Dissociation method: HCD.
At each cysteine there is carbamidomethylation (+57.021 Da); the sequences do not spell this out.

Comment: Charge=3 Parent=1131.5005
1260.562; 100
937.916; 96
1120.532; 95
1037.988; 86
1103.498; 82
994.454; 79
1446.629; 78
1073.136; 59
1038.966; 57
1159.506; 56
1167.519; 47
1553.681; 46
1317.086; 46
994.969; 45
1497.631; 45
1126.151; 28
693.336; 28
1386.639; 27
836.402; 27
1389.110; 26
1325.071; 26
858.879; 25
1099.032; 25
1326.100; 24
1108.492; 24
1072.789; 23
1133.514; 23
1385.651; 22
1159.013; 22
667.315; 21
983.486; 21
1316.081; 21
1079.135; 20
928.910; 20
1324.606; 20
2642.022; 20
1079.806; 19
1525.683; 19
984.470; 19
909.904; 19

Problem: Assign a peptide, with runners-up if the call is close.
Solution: ASQGGTNEQWQMSLGTSEDHQHFTCTIWR
Conf.: 0.99
Competing matches: none

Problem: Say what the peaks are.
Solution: y10(2+) 693.336 | y6 836.402 | y13(2+) 858.879 | y15-H2O(2+) 928.910 | y15(2+) 937.916 | y7 983.486 | y16(2+) 994.454 | y17(2+) 1037.988 | y18(2+) 1103.498 | y8 1120.532 | y19-NH3(2+) 1159.013 | y19-NH3(2+) iso1 1159.506 | y19(2+) 1167.519 | y20(2+) 1260.562 | y21-NH3(2+) 1316.081 | y21(2+) 1324.606 | y10 1385.651 | y22(2+) 1389.110 | y26(2+) 1553.681

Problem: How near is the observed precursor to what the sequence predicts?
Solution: With a calculated m/z of 1131.4984, the error comes to +1.8 ppm.

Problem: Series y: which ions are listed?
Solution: y6, y7, y8, y10, y13, y15, y16, y17, y18, y19, y20, y21, y22 and y26.

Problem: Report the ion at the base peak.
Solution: The peak at m/z 1260.562 belongs to y20(2+), i.e. the last 20 residues (WQMSLGTSEDHQHFTCTIWR), charge 2+.